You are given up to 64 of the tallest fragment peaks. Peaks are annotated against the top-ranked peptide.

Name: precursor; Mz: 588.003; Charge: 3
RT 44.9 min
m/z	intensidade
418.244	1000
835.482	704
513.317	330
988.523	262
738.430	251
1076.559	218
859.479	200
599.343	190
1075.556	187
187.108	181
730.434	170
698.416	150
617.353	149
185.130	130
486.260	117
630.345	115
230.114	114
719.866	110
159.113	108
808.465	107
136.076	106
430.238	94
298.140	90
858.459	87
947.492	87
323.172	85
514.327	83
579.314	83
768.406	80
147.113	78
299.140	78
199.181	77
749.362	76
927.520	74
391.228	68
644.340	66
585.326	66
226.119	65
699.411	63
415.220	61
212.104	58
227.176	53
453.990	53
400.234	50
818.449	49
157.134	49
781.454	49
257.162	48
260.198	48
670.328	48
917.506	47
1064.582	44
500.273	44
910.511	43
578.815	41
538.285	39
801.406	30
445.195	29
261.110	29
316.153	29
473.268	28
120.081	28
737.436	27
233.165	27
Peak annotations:
a2: 157.134
VS-CO internal: 159.113
b2: 185.130
VS internal: 187.108
TQ-H2O internal: 212.104
QP internal: 226.119
TQ internal: 230.114
y5++: 257.162
SN(+0.98)I-H2O internal: 298.140
SN(+0.98)I internal: 316.153
QPP internal: 323.172
VSN(+0.98)I internal: 415.220
y8++: 418.244
b5: 486.260
y5: 513.317
b6: 599.343
b7: 698.416
y7: 738.430
b8-H2O: 781.454
y8-NH3: 818.449
y8: 835.482
b9: 927.520
y10: 1064.582
ID: IAVSN(+0.98)IVTQPPQPGAIR
Certainty: fairly confident, 90%
Runners-up: -
Molecular formula: C78H132N22O24 | Matched intensity: 54% | From protein: Trafficking protein particle complex subunit 8 (TRAPPC8, Q9Y2L5) | Position in protein: 70-86 | Observed mass: 1760.987 Da | Residues whose order the peaks leave open: I1-A2, V3-N5, T8-Q9, P11-Q12, P13-R17

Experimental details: The sample is from Homo sapiens. Cleaved with trypsin. Peptides were fragmented with HCD.